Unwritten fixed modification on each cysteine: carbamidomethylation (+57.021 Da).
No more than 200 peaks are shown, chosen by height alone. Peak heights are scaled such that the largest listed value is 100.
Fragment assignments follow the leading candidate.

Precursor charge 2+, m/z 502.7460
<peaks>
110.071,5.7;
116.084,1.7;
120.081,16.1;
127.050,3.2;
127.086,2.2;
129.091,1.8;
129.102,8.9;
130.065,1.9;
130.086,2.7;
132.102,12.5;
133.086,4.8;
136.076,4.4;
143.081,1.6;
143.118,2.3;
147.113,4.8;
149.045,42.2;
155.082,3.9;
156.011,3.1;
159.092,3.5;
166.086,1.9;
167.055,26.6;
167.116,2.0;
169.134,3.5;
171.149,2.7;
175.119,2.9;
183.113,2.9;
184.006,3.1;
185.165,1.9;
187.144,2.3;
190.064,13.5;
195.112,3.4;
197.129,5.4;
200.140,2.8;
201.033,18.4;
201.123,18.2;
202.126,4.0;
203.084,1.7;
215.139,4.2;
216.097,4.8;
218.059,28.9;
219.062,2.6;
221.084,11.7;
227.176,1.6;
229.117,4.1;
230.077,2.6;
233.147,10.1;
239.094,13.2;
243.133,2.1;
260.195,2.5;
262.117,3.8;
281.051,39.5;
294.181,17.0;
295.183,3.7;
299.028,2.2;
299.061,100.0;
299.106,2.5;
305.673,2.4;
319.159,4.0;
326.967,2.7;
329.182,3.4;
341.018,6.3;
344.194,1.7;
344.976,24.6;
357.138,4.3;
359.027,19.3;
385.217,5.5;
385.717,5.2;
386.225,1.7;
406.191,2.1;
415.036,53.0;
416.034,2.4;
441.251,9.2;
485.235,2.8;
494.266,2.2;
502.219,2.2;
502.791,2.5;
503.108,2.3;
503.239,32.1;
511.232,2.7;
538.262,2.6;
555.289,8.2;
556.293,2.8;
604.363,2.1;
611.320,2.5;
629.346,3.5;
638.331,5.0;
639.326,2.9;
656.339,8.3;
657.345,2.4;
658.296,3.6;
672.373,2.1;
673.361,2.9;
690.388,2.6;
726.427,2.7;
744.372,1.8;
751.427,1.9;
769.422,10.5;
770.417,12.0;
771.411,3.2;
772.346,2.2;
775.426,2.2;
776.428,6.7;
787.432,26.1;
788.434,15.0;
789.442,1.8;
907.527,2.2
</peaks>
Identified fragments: b2 218.059, y7 787.432, internal PPV 294.181, Imm-F 120.081, y7 13C 788.434, a2 190.064, y1 132.102, y7-NH3 770.417, y7-H2O 769.422, y2 233.147, internal PPVF 441.251, internal PPVFNT 656.339, internal PPVFN 555.289, y2-H2O 215.139, internal PPV 13C 295.183, b6 658.296, y3-H2O 329.182, y6-NH3 673.361, internal PPVFN 13C 556.293, b5 511.232, y6 690.388, b2 13C 219.062, internal PPVFNT 13C 657.345, b7 772.346, y4 494.266, y6-H2O 672.373, y7 13C2 789.442, internal PVF 344.194
Sequence: GCPPVFNTL
Chance of being right: 99%
Other possibilities: none
Modifications: only the fixed ones
Molecular formula: C45H69N11O13S
Theoretical neutral mass: 1003.4797 Da
Intensity explained: 27%
Cleavages seen: 6 of 8
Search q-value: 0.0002
Observed mass: 1003.477 Da
Termini: one end was not made by the enzyme

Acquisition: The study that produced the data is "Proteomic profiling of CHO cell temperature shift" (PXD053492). Sample organism: Cricetulus griseus. Protease used: trypsin. Recorded with HCD fragmentation (instrument: Orbitrap Eclipse).